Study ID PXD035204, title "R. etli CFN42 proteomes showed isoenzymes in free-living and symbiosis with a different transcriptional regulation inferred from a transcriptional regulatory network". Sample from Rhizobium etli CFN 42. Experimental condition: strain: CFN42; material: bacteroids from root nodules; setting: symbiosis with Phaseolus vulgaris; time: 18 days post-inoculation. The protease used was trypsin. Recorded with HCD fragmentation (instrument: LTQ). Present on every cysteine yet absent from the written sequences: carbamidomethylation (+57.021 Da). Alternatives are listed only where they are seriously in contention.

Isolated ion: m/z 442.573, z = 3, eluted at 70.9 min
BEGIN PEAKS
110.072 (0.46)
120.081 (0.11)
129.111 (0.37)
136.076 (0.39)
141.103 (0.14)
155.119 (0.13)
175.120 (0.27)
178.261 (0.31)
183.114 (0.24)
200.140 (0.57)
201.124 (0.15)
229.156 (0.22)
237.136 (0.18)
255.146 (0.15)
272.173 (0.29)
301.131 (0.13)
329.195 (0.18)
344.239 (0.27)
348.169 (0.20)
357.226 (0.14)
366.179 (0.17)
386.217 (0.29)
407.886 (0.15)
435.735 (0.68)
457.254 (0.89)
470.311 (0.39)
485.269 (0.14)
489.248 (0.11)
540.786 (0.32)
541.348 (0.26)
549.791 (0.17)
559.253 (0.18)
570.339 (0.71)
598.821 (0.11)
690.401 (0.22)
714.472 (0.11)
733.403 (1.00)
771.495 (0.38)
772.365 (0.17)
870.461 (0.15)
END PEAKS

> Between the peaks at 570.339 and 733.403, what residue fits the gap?
They sit 163.064 apart, and that matches tyrosine (Y) (residue mass 163.063).

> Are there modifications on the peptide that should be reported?
No, nothing to report.

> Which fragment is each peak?
| m/z | ion |
|---|---|
| 175.12 | y(1) +R |
| 272.17 | y(2) +P |
| 386.22 | y(3) +N |
| 457.25 | y(4) +A |
| 570.34 | y(5) +L |
| 733.40 | y(6) +Y |
| 870.46 | y(7) +H |
| 435.74 | y(7)^2 |
| 485.27 | y(8)^2 +V |
| 549.79 | y(9)^2 +E |
| 255.15 | y(2)-17 |
| 540.79 | y(9)-18^2 |
| 200.14 | a(2) |
| 237.14 | internal-VH |
| 301.13 | internal-HY |
| 348.17 | internal-EVH-18 |
| 366.18 | internal-EVH |
| 110.07 | H immonium |
| 136.08 | Y immonium |

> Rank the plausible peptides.
NLEVHYLANPR, probability 99%